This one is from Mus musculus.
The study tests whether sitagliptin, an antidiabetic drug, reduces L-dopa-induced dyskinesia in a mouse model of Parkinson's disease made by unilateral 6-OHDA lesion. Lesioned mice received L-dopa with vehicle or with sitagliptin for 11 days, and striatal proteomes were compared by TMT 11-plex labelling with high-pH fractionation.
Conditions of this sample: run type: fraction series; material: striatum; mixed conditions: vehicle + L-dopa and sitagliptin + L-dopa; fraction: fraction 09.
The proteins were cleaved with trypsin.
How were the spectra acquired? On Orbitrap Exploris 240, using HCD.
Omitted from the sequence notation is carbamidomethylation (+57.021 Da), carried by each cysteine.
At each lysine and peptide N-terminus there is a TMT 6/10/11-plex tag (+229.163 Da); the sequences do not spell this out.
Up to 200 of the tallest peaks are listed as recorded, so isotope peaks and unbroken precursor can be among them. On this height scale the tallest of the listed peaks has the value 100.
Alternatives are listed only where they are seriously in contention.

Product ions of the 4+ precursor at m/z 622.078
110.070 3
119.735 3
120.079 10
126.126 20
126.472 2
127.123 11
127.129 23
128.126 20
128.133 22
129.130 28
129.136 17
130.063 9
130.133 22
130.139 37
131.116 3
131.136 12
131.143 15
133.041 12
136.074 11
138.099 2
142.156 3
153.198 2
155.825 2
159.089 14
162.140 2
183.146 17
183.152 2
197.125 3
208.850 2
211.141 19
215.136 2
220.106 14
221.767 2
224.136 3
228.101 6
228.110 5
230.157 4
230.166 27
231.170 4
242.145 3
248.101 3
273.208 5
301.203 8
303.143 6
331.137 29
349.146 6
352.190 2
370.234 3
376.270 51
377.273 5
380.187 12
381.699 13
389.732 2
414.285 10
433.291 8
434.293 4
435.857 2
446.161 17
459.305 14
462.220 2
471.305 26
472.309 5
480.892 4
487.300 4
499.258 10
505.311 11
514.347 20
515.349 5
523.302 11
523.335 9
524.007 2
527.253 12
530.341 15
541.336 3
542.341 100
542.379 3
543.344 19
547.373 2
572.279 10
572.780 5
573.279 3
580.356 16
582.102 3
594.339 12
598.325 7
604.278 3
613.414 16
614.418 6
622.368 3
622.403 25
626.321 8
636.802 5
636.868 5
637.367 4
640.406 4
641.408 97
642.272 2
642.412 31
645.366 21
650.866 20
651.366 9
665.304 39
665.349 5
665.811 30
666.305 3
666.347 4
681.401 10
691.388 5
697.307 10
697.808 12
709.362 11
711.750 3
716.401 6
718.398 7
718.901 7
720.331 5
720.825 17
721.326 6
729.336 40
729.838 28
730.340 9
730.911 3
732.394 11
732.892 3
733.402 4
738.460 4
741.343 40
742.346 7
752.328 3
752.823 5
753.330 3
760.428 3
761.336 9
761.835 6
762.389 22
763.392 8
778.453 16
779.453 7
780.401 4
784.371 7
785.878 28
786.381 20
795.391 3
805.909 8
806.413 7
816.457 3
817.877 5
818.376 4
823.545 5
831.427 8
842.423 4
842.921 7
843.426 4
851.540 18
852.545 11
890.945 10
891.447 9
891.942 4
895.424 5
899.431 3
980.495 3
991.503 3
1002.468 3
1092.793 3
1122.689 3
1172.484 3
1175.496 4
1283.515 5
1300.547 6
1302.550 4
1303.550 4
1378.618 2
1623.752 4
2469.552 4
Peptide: AIGAVPLIQGEYM[+15.9949]IPCEK and a sodium ion in place of a proton (+21.982 Da), position not fixed by the fragments (confidence 90%)
Measured neutral mass: 2484.283 Da
Peak annotations: 126.13 tag reporter; 127.12 tag reporter; 127.13 tag reporter; 128.13 tag reporter; 128.13 tag reporter; 129.13 tag reporter; 129.14 tag reporter; 130.13 tag reporter; 130.14 tag reporter; 131.14 tag reporter; 131.14 tag reporter; 133.04 C(cam) immonium; 136.07 Y immonium; 230.17 cleaved tag; 231.17 cleaved tag M+1; 242.15 int(IGA); 273.21 a1; 301.20 b1; 376.27 y1; 377.27 y1 M+1; 381.70 y4++; 414.29 b2; 471.31 b3; 472.31 b3 M+1; 487.30 y2-H2O; 505.31 y2; 514.35 a4; 515.35 a4 M+1; 542.34 b4; 543.34 b4 M+1; 613.41 a5; 614.42 a5 M+1; 641.41 b5; 642.41 b5 M+1; 697.31 y9++; 697.81 y9++ M+1; 729.34 y10-CH4SO++; 729.84 y10-CH4SO++ M+1; 730.34 y10-CH4SO++ M+2; 738.46 b6; 752.33 y10-H2O++; 752.82 y10-NH3++; 753.33 y10-NH3++ M+1; 761.34 y10++; 761.84 y10++ M+1; 762.39 y4; 763.39 y4 M+1; 785.88 y11-CH4SO++; 786.38 y11-CH4SO++ M+1; 817.88 y11++; 818.38 y11++ M+1; 823.55 a7; 851.54 b7; 852.55 b7 M+1